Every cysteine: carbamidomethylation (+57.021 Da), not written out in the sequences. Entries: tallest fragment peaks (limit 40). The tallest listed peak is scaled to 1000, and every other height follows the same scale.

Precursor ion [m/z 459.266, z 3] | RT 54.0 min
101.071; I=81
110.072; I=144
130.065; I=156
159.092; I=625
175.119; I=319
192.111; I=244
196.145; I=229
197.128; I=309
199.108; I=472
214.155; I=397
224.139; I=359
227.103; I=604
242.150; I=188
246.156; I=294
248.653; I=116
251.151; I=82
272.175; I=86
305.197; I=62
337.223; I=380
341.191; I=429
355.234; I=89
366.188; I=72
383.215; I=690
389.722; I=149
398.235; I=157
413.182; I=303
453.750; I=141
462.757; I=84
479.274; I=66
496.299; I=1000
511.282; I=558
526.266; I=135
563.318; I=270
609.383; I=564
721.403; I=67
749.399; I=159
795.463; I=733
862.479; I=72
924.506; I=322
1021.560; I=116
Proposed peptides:
  QLIPEWLLHAR	secure
Calculated mass: 1374.7772 Da | Intensity explained: 93% | Source protein: Nudix hydrolase domain-containing protein (FRAAL6310, Q0RC94) | Protein positions: 150-160 | Taxon: Frankia alni | Precursor neutral mass: 1374.776 Da
Annotation: y1 at 175.119, y2 at 246.156, y3 at 383.215, y3++ at 192.111, y4 at 496.299, y4++ at 248.653, y5 at 609.383, y5++ at 305.197, y6 at 795.463, y6++ at 398.235, y7 at 924.506, y7++ at 462.757, y8 at 1021.560, y8++ at 511.282, y8+++ at 341.191, b2 at 242.150, b3 at 355.234, y3-NH3 at 366.188, y4-NH3 at 479.274, y6-NH3++ at 389.722, y7-H2O++ at 453.750, b2-H2O at 224.139, b3-H2O at 337.223, b5-H2O at 563.318, b6-H2O at 749.399, b7-H2O at 862.479, a1 at 101.071, a2 at 214.155, int(PE-CO) at 199.108, int(PE) at 227.103, int(LH) at 251.151, int(PEW) at 413.182, int(IPEW) at 526.266, imm(H) at 110.072, imm(W) at 159.092

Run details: The biological material was derived from Frankia alni ACN14a. Sample conditions: strain: ACN14a. Digestion of the proteins employed trypsin. Measurements were performed with Q Exactive as the instrument.